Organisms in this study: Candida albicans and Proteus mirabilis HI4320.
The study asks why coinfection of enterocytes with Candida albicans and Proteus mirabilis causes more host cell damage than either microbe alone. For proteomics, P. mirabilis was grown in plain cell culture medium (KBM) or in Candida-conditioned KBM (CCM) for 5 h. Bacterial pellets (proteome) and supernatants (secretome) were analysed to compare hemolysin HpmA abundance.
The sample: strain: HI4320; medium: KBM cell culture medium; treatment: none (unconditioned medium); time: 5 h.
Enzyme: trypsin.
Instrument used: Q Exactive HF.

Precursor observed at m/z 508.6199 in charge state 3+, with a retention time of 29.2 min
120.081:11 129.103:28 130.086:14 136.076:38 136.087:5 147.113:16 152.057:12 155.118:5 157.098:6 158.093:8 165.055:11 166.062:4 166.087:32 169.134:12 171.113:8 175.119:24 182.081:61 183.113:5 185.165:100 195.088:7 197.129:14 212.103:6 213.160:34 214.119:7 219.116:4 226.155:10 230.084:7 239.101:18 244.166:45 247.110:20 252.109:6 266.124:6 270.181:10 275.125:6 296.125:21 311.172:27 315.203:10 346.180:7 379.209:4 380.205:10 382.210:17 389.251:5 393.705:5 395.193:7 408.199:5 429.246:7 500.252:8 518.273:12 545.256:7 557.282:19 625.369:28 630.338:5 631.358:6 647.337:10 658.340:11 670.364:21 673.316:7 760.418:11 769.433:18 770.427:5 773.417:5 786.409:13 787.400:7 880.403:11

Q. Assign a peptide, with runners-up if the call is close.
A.
1. LGVNHHQIPVNAPK (secure, 99%)

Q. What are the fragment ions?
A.
ion	m/z
y1+	147.11
y2+	244.17
y3+	315.20
y4+	429.25
y6+	625.37
b2+	171.11
b3+	270.18
b6+	658.34
b7++	393.71
y1-H2O+	129.10
y1-NH3+	130.09
y2-H2O+	226.16

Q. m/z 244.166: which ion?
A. m/z 244.166 = y2+; the last 2 residues (PK), charge 1+.

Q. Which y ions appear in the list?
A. y1, y2, y3, y4 and y6.

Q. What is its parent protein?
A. Catalase (katA, P42321, Proteus mirabilis), residues 345 to 358 (not unique: other genes encoding it, 1).

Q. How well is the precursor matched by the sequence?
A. Taking 508.6196 as the calculated m/z, the error equals +0.7 ppm.